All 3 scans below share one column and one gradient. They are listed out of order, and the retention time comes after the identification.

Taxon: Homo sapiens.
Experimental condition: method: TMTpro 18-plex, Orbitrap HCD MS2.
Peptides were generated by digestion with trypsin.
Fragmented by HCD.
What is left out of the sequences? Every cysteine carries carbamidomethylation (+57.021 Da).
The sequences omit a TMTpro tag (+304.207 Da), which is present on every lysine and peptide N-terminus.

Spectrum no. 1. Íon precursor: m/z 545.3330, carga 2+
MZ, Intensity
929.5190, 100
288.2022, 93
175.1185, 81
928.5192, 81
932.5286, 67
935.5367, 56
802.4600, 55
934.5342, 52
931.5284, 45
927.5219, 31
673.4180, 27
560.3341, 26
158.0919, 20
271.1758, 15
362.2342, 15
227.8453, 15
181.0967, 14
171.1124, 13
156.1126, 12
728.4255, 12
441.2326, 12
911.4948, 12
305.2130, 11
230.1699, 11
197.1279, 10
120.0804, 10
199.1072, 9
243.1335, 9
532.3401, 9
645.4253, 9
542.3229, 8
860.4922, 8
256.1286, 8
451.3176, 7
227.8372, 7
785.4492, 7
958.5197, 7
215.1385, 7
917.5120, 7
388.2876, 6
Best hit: GPTLELR
Confidence: 99%
Labelled peaks:
158.0919	y1-NH3
175.1185	y1
271.1758	y2-NH3
288.2022	y2
305.2130	intact tag
362.2342	b1
441.2326	internal PTLE
532.3401	a3
542.3229	b3-H2O
560.3341	b3
645.4253	a4
673.4180	b4
728.4255	y6
802.4600	b5
Recorded at 119.7 min

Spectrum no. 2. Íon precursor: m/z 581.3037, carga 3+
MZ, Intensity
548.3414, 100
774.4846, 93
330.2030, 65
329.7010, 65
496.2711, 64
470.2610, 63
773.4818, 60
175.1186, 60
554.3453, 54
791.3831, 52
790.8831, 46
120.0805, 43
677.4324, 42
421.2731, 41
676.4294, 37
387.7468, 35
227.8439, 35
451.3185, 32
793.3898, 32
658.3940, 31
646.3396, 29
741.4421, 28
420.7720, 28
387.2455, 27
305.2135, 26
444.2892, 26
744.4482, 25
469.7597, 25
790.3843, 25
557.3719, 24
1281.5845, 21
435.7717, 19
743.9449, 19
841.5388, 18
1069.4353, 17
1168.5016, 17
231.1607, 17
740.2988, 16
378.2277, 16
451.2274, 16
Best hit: RLVNSQCEFER
Confidence: 99%
Labelled peaks:
120.0805	Imm-F
175.1186	y1
231.1607	b1++
305.2135	intact tag
451.2274	y3
557.3719	b2-NH3
646.3396	b8++
740.2988	y5
1069.4353	y8
1168.5016	y9
1281.5845	y10
Recorded at 98.3 min

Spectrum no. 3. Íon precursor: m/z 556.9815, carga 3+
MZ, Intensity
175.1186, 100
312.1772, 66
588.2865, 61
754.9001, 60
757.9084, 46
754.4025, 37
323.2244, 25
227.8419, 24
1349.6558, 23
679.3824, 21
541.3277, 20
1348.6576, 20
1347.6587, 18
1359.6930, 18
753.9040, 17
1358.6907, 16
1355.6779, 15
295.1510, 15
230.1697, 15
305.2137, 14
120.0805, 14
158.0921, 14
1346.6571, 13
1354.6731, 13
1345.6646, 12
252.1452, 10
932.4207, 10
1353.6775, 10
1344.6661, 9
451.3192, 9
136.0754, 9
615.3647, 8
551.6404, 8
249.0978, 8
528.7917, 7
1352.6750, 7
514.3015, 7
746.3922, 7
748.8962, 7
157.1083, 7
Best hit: KQTDFEHR
Confidence: 99%
Labelled peaks:
120.0805	Imm-F
157.1083	y1-H2O
158.0921	y1-NH3
175.1186	y1
295.1510	y2-NH3
305.2137	intact tag
312.1772	y2
541.3277	b4++
588.2865	y4
679.3824	b6++
932.4207	y7
Recorded at 80.5 min